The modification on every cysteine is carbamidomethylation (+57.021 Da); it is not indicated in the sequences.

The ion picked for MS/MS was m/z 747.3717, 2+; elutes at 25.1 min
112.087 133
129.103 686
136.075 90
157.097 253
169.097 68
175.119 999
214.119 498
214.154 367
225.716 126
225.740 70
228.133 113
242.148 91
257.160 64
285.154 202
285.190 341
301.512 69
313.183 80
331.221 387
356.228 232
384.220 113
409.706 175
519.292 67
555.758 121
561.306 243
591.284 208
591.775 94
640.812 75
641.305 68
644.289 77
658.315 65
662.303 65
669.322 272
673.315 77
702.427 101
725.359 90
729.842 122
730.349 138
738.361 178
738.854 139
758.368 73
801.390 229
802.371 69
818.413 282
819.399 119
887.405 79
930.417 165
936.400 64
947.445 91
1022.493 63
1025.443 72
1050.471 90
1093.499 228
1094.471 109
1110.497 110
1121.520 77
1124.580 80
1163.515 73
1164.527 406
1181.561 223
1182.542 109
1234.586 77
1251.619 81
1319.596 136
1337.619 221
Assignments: imm. R-NH3 (112.087); a2+ (129.103); imm. Y (136.075); b2+ (157.097); y1+ (175.119); b3+ (214.119); int GVA (228.133); a4+ (285.190); b4+ (313.183); y2+ (331.221); a5+ (356.228); b5+ (384.220); y7++ (409.706); y9++ (555.758); y4+ (561.306); y10++ (591.284); y11++ (640.812); b7-H2O+ (658.315); y12++ (669.322); y5-NH3+ (673.315); precursor-H2O++ (738.361); precursor-NH3++ (738.854); y7-NH3+ (801.390); y7+ (818.413); y8-NH3+ (930.417); y8+ (947.445); y9-NH3+ (1093.499); y9+ (1110.497); b12+ (1163.515); y10-NH3+ (1164.527); y10+ (1181.561); b13+ (1319.596); y12+ (1337.619)
ID: GVGVAYEGAETERR
Posterior probability: 0.99
Calculated mass: 1492.7270 Da
Mass error: +1.2 ppm
Matched intensity: 72%
Bonds covered: 9 of 13
Precursor neutral mass: 1492.729 Da
Order not fixed by the main ion series: G1-V2, G8-E10, T11-E12

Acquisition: The specimen is from Streptomyces peucetius subsp. caesius. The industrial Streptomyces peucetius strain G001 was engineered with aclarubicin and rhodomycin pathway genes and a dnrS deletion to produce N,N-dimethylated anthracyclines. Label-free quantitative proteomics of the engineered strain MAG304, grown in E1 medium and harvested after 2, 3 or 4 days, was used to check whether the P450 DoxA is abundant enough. Peptides were generated by digestion with trypsin. Run on Q Exactive HF, fragmented with HCD.